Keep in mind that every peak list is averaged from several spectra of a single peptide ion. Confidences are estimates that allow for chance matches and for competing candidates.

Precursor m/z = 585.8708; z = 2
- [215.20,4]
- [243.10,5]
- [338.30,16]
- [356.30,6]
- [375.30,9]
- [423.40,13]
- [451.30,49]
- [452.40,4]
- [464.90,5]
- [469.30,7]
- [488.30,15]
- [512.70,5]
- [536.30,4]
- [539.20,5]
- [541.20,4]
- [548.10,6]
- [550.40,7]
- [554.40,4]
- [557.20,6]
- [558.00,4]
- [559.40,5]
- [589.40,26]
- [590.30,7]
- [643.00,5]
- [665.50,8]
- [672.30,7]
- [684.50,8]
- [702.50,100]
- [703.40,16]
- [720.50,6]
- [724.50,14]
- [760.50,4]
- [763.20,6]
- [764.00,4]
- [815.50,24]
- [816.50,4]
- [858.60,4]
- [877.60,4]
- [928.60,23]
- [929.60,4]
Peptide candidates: {"EILLLTLVEK": "99%"}
Cleavages seen: 6 of 9
Protein match: Probable cyclic di-GMP phosphodiesterase PdeK (pdeK, P37649)
Residues: 293-302
Taxon: Escherichia coli
Residues whose order the peaks leave open: E1-I2, V8-K10
Fragment matches:
- [215.20,4] (a2)
- [243.10,5] (b2)
- [338.30,16] (b3-H2O)
- [356.30,6] (b3)
- [375.30,9] (y3)
- [423.40,13] (none)
- [451.30,49] (b4-H2O)
- [452.40,4] (b4-H2O M+1)
- [464.90,5] (y8²⁺)
- [469.30,7] (b4)
- [488.30,15] (y4)
- [512.70,5] (none)
- [536.30,4] (none)
- [539.20,5] (none)
- [541.20,4] (none)
- [548.10,6] (none)
- [550.40,7] (none)
- [554.40,4] (a5)
- [557.20,6] (none)
- [558.00,4] (none)
- [559.40,5] (none)
- [589.40,26] (y5)
- [590.30,7] (y5 M+1)
- [643.00,5] (none)
- [665.50,8] (b6-H2O)
- [672.30,7] (none)
- [684.50,8] (y6-H2O)
- [702.50,100] (y6)
- [703.40,16] (y6 M+1)
- [720.50,6] (none)
- [724.50,14] (none)
- [760.50,4] (none)
- [763.20,6] (none)
- [764.00,4] (none)
- [815.50,24] (y7)
- [816.50,4] (y7 M+1)
- [858.60,4] (none)
- [877.60,4] (b8-H2O)
- [928.60,23] (y8)
- [929.60,4] (y8 M+1)

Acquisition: The sample analysed here came from Escherichia coli. Note that fragmentation was by CID. Fragment tolerance: 0.5 m/z.